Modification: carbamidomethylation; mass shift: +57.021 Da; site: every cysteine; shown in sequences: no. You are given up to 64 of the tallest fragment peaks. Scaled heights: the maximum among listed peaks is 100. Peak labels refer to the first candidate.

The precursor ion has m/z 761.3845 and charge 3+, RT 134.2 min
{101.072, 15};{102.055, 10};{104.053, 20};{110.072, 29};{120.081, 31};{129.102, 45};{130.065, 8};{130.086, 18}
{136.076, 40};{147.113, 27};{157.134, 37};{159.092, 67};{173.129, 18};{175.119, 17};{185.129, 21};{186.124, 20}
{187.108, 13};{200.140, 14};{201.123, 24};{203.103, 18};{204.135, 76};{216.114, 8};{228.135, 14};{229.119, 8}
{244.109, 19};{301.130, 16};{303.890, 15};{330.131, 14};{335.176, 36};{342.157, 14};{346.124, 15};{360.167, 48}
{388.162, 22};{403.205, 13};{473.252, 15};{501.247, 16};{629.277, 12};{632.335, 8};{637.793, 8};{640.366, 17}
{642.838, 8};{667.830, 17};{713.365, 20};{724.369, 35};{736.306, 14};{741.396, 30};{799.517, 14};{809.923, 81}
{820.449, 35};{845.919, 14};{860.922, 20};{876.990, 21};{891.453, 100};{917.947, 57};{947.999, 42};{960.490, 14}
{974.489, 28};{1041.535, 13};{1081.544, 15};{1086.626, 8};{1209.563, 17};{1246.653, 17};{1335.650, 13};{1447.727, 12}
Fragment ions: 147.113 -> y1+ +K, 204.135 -> y2+ +G, 335.176 -> y3+ +M, 640.366 -> y11++, 741.396 -> y13++ +SD, 809.923 -> y14++ +H, 891.453 -> y15++ +Y, 947.999 -> y16++ +L, 713.365 -> y18+++ +GW, 388.162 -> b4+, 501.247 -> b5+ +L, 860.922 -> b15++, 917.947 -> b16++ +N, 974.489 -> b17++ +L, 129.102 -> y1-H2O+, 130.086 -> y1-NH3+, 186.124 -> y2-H2O+, 187.108 -> y2-NH3+, 360.167 -> a4+, 473.252 -> a5+, 200.140 -> int. LN-CO, 216.114 -> int. GW-CO, 228.135 -> int. LN, 244.109 -> int. GW, 301.130 -> int. YH, 104.053 -> imm. M, 110.072 -> imm. H, 136.076 -> imm. Y, 159.092 -> imm. W
Potential peptides:
* GSGWLYHSDAIRTYLNLMGK (confidence 0.99)
Modified residues: none
Elemental formula: C103H156N28O29S
Precursor error: +0.1 ppm
Matched intensity: 63%
Backbone bonds with an ion: 11 of 19
Residues the ladder does not order: G1-S2, G3-W4, S8-D9, A10-L15
Probable co-eluting peptide: LADDVDLEQVANETHGHVGADLAALCSEAALQAIRK (5+), giving 185.129 -> b2+, 629.277 -> b6+, 799.517 -> y7+, 1086.626 -> y10+, 1246.653 -> y11+

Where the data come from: The analysed material came from Homo sapiens. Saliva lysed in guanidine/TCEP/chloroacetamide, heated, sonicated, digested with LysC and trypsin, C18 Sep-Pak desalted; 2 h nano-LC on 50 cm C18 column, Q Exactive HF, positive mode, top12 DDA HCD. Proteolytic enzyme: trypsin. Fragmentation: HCD.